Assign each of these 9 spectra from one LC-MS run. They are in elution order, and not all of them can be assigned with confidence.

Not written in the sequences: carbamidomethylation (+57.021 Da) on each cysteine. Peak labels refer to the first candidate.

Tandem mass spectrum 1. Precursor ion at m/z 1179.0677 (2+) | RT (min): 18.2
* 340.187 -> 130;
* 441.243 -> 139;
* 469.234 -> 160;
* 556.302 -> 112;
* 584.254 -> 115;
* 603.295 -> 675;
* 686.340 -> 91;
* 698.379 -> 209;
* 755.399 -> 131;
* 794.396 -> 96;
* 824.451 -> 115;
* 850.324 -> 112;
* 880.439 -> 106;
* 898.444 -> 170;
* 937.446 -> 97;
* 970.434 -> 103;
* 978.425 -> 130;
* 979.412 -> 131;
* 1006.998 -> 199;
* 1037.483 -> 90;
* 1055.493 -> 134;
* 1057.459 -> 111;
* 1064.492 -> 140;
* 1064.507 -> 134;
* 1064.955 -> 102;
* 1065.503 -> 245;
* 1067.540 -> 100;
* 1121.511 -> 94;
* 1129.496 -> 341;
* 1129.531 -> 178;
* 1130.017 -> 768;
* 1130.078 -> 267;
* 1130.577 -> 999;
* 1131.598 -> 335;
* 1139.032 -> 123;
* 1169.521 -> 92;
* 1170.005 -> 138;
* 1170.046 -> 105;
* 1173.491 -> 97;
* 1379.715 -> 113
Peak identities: y5 603.295, parent-H3PO4++ 1130.078, b7 698.379, internal SPQK 441.243, b20++ 1055.493, y20++ 1064.507, b8 755.399, y8 978.425, b14 1379.715, b5 556.302, y8-H3PO4 880.439, parent-H2O++ 1170.046, y6-H3PO4 686.340
Candidate: TKPTQAAGPSSPQKPPT[Phospho]PEETK - moderate; TKPTQAAGPS[Phospho]SPQKPPTPEETK - very weak; TKPTQAAGPSS[Phospho]PQKPPTPEETK - very weak
The site of the modification is ambiguous.

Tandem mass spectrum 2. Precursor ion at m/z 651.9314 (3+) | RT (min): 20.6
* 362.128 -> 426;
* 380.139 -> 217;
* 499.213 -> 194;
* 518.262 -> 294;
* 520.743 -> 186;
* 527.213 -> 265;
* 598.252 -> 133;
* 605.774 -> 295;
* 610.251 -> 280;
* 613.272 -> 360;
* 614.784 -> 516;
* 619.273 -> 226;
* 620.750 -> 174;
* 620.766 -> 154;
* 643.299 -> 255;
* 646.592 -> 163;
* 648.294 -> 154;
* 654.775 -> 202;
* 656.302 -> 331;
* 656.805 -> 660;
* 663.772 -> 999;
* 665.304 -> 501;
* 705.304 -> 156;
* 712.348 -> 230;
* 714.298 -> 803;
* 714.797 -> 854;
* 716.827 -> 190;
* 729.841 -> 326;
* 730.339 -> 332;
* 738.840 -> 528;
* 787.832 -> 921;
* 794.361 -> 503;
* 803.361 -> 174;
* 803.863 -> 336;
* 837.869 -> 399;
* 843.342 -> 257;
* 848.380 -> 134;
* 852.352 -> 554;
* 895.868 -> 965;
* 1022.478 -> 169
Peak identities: y12++ 663.772, y16++ 895.868, y14++ 787.832, y13++ isotope 714.797, y13++ 714.298, y15++ 852.352, y14-H3PO4++ 738.840, y12-H3PO4++ 614.784, y13-H3PO4++ 665.304, y4 518.262, b5-H2O 610.251, b4 527.213, y15-H2O++ 843.342, y6 712.348, parent-H3PO4+++ 619.273, y12-H2O++ 654.775, y10-H3PO4++ 520.743, y15-H3PO4++ 803.361
Candidate: YSEFTSTTS[Phospho]GTGHNQTR - weak; YSEFTSTT[Phospho]SGTGHNQTR - very weak; YSEFTSTTSGT[Phospho]GHNQTR - very weak
The site of the modification is ambiguous.

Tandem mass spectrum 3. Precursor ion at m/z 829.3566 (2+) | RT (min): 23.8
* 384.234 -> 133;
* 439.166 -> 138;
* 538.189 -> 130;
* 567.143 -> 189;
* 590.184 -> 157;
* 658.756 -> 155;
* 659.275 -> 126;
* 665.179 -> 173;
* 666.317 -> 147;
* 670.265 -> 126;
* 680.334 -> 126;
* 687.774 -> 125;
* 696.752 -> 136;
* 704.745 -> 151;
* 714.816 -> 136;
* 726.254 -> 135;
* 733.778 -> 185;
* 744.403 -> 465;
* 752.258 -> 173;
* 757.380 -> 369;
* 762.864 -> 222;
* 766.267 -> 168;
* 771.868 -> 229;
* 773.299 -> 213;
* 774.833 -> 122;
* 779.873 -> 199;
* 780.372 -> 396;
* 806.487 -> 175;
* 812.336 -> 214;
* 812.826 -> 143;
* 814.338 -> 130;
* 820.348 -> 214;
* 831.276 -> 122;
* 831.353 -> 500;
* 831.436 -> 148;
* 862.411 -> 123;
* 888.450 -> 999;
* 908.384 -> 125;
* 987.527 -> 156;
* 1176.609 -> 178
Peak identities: y9 888.450, y7 744.403, parent-H3PO4++ 780.372, parent-H2O++ 820.348, b5-NH3 567.143, b7-H2O 752.258, y10 987.527, y8 831.436
Candidate: NSS[Phospho]NTSVGSPSNTIGR - very weak; NSSNT[Phospho]SVGSPSNTIGR - very weak; NS[Phospho]SNTSVGSPSNTIGR - very weak; NSSNTS[Phospho]VGSPSNTIGR - very weak
The site of the modification is ambiguous.

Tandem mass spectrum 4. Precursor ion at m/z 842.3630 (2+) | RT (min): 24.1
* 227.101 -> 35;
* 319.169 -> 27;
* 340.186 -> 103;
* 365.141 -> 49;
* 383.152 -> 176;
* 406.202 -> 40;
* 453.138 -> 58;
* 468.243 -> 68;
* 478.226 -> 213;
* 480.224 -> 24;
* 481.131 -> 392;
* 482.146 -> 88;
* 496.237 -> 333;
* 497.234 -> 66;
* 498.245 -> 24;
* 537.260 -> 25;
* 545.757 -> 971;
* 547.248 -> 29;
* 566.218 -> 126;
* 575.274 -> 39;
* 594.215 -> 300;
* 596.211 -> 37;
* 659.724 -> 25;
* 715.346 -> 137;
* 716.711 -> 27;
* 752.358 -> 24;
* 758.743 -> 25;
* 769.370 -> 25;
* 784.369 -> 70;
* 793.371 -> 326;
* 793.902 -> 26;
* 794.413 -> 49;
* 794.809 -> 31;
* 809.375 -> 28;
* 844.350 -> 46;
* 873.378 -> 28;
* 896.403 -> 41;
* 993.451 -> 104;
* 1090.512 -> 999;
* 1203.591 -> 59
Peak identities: y12 1090.512, y12++ 545.757, b4 481.131, b5-H3PO4 496.237, parent-H3PO4++ 793.371, b5 594.215, b4-H3PO4 383.152, y15++ 715.346, a5 566.218, y11 993.451, internal PEL 340.186, y11++ 497.234, y13 1203.591, a4 453.138, y10 896.403, y4 406.202, internal PE 227.101, y9 809.375, y3 319.169, y8 752.358
Candidate: SS[Phospho]PELPPSGGSTTSGSR - moderate; S[Phospho]SPELPPSGGSTTSGSR - very weak
The site of the modification is ambiguous.

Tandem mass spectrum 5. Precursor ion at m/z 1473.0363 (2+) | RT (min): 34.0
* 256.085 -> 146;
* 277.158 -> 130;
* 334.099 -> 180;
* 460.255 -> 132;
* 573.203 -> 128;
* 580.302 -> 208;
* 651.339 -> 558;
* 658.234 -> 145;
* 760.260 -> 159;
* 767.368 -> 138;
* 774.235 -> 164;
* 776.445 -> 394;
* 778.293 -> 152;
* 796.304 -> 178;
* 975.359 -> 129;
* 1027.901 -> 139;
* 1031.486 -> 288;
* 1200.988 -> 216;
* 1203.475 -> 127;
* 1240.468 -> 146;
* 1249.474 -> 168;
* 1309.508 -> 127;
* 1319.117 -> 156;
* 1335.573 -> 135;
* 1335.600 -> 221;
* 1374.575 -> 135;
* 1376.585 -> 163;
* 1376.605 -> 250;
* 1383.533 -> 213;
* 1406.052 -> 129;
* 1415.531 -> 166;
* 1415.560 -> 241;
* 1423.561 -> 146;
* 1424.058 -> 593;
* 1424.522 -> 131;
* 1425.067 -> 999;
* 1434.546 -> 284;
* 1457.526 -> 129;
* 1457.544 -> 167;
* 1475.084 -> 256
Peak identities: parent-H3PO4++ 1424.058, y5 651.339, y8 1031.486, y4 580.302, y20++ 1249.474, y20-H2O++ 1240.468, b13-H3PO4 1457.526
Candidate: EGM[Oxidation]NPSYDEYADS[Phospho]DEDQHDAYLER - weak; EGM[Oxidation]NPSY[Phospho]DEYADSDEDQHDAYLER - very weak; EGM[Oxidation]NPS[Phospho]YDEYADSDEDQHDAYLER - very weak; EGM[Oxidation]NPSYDEY[Phospho]ADSDEDQHDAYLER - very weak
The site of the modification is ambiguous.

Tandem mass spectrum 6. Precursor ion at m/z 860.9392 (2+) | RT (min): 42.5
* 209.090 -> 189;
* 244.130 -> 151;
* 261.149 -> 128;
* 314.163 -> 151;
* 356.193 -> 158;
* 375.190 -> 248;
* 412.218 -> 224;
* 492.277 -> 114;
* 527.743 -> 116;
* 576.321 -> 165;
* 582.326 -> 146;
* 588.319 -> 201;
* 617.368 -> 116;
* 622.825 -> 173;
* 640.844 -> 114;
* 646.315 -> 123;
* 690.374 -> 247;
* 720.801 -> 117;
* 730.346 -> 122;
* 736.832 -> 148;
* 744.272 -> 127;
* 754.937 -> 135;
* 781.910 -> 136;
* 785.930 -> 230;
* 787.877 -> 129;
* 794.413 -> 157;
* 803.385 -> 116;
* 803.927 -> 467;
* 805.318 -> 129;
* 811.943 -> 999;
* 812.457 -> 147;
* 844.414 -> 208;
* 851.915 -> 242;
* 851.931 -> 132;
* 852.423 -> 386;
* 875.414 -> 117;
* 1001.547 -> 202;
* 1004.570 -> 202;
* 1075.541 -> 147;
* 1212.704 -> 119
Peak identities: parent-H3PO4++ 811.943, parent-NH3++ 852.423, y13-H3PO4++ 690.374, b4-H3PO4 412.218, y9 1001.547, internal LQN 356.193, y14-H2O++ 794.413, b2 244.130, parent-H2O++ 851.931, b14++ 787.877, y9-H2O++ 492.277, y12-H3PO4++ 640.844
Candidate: DKVS[Phospho]PLQNLASINNK - strong
Calculated monoisotopic mass: 1719.8557 Da
Matched intensity: 39%
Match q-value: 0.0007
Order not shown by the fragments: D1-K2, V3-L6, Q7-N14

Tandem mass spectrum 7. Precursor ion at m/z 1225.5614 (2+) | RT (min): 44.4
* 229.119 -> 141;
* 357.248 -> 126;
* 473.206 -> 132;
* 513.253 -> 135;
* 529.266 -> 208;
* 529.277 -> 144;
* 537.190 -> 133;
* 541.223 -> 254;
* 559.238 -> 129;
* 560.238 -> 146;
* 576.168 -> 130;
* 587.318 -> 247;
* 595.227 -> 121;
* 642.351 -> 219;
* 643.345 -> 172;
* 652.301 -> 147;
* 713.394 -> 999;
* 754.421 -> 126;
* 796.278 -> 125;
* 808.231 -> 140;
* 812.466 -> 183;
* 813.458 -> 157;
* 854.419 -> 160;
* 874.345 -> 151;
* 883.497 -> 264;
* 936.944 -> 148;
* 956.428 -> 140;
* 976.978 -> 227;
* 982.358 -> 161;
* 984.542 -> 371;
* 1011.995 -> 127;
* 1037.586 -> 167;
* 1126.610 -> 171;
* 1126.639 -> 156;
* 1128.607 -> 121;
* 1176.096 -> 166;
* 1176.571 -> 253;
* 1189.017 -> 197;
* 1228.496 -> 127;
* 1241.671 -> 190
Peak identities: y6 713.394, y9 984.542, y8 883.497, parent-H3PO4++ 1176.571, y18++ 976.978, y5 642.351, y7 812.466, y11 1126.610, y10-H2O 1037.586, y4 529.277
Candidate: ASTAS[Phospho]PCNNNINAATAVALQEPR - moderate; AS[Phospho]TASPCNNNINAATAVALQEPR - very weak; AST[Phospho]ASPCNNNINAATAVALQEPR - very weak
The site of the modification is ambiguous.

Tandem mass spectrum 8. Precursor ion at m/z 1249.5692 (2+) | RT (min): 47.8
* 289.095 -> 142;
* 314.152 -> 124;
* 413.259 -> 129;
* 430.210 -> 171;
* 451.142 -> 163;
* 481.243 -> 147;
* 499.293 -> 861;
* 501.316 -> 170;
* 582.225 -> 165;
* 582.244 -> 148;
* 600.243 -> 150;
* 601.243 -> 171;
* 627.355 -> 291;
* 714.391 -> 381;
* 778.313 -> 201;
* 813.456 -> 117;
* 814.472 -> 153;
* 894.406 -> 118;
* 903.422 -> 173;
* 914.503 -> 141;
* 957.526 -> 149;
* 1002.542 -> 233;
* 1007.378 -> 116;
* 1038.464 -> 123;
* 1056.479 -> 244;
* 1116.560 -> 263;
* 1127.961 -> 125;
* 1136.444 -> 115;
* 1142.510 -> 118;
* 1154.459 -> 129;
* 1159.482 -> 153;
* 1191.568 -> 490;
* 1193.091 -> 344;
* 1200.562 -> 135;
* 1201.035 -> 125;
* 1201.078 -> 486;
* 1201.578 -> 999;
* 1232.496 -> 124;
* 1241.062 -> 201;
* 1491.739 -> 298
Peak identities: y4 499.293, y6 714.391, y13 1491.739, y5 627.355, y10 1116.560, b9-H3PO4 1056.479, y8 914.503, b9 1154.459, y7 813.456, b9-H2O 1136.444
Candidate: KYSS[Phospho]CSTIFLDDSTVSQPNLR - very weak; KYS[Phospho]SCSTIFLDDSTVSQPNLR - very weak; KYSSCS[Phospho]TIFLDDSTVSQPNLR - very weak; KYSSCST[Phospho]IFLDDSTVSQPNLR - very weak
The site of the modification is ambiguous.

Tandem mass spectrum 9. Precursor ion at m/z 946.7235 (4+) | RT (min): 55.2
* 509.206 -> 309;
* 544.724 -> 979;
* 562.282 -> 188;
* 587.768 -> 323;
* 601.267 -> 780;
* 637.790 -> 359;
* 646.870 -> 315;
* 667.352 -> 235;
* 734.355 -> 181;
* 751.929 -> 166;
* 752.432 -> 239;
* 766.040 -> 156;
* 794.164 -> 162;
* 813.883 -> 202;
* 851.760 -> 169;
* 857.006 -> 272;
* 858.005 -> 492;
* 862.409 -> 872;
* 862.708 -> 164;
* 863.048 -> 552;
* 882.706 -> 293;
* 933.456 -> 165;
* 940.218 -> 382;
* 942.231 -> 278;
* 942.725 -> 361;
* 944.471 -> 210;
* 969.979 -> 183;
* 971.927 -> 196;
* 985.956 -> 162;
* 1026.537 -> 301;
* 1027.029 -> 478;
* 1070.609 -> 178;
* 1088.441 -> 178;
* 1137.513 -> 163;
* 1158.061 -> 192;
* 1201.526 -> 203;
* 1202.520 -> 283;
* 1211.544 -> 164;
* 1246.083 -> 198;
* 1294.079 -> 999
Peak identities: y13++ 646.870, parent-H2O++++ 942.231, y17++ 857.006, y15++ isotope 752.432, b20++ 971.927, y21++ 1070.609, y15++ 751.929
Candidate: GSNPLDGRDS[Phospho]PSAGGPVGQLEPIPIPAPASPGTRPTLK - weak; GS[Phospho]NPLDGRDSPSAGGPVGQLEPIPIPAPASPGTRPTLK - very weak
The site of the modification is ambiguous.

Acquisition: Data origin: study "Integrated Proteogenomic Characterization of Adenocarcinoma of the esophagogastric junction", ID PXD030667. The sample originates from Homo sapiens. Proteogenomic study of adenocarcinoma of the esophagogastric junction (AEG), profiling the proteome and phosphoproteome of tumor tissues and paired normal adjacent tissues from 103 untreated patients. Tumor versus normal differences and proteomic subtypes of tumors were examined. Proteins were digested with trypsin. Tandem mass spectra were obtained on autoflex.